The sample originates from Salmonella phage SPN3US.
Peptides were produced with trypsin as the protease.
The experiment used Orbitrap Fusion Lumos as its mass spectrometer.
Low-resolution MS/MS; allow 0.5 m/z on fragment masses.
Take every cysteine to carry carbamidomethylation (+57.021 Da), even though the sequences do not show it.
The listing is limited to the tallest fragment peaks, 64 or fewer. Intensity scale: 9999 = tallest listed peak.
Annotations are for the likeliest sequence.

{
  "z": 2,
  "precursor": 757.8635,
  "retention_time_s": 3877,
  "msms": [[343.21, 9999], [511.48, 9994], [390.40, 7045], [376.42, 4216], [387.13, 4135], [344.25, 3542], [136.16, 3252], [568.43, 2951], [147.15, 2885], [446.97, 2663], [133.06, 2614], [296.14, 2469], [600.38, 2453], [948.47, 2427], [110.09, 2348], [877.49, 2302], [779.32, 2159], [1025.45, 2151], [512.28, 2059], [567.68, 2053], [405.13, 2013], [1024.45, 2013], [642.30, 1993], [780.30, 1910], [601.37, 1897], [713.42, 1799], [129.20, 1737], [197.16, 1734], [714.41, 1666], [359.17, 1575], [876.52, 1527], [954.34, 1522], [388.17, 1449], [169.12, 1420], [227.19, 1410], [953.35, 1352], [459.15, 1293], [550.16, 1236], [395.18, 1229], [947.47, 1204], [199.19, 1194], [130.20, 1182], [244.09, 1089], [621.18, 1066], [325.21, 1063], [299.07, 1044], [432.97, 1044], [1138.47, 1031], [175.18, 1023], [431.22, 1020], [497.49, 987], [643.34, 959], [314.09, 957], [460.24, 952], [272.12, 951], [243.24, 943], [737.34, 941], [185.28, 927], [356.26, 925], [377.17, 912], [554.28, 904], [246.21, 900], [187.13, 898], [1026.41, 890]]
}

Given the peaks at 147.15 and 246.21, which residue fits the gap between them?
The step is 99.06; valine (V) has residue mass 99.07 and matches it.

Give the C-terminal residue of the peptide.
Residue: lysine (K).

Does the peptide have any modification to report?
Modifications to report: none.

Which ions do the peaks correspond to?
147.15 y1 +K, 246.21 y2 +V, 343.21 y3 +P, 600.38 y6 +GSI, 713.42 y7 +L, 876.52 y8 +Y, 947.47 y9 +A, 405.13 b3 +EDC, 129.20 y1-H2O, 325.21 y3-H2O, 387.13 b3-H2O, 550.16 b4-H2O, 621.18 b5-H2O, 954.34 b8-H2O, 136.16 Imm-Y, 388.17 b3-H2O 13C

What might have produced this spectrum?
- EDCYAYLGSIPVK	confident